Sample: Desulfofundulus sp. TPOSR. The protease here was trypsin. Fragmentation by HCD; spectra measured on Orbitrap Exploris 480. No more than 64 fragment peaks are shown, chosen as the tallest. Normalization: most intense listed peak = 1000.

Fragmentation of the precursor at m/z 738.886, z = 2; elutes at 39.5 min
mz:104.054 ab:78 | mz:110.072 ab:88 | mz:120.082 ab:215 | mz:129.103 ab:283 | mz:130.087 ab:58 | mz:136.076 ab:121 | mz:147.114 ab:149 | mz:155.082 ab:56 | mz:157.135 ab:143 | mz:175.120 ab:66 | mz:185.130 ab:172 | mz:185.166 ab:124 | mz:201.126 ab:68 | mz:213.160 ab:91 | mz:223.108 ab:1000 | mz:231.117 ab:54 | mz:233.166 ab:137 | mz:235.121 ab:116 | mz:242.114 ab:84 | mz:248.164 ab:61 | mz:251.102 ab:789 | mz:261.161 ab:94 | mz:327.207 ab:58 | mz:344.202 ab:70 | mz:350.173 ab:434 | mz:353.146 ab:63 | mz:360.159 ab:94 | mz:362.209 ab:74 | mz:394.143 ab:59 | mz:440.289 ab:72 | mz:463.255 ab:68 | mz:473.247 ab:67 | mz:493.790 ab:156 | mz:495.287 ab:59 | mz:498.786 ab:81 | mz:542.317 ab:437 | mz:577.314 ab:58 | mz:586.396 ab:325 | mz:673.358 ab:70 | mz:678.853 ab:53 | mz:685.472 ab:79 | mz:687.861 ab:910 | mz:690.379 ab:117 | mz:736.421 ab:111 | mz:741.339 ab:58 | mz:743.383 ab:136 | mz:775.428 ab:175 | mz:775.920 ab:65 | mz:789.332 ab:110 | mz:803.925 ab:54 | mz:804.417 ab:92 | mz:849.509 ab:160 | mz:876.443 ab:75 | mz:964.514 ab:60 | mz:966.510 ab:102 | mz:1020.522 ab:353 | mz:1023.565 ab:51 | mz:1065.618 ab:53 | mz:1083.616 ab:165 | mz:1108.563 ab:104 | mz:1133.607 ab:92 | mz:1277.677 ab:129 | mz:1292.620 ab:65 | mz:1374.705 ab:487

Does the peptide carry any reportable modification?
No, none to report.

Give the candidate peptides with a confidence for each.
- MFDPHLVELFTK: high

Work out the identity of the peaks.
M immonium 104.054; H immonium 110.072; F immonium 120.082; y(1)-18 129.103; y(1)-17 130.087; y(1) 147.114; y(2) 248.164; b(3) 394.143; y(8)(2+) 493.790; y(9)(2+) 542.317; y(11)(2+) 673.358; y(6) 736.421; b(6) 741.339; y(7) 849.509; y(9)-18 1065.618; y(9) 1083.616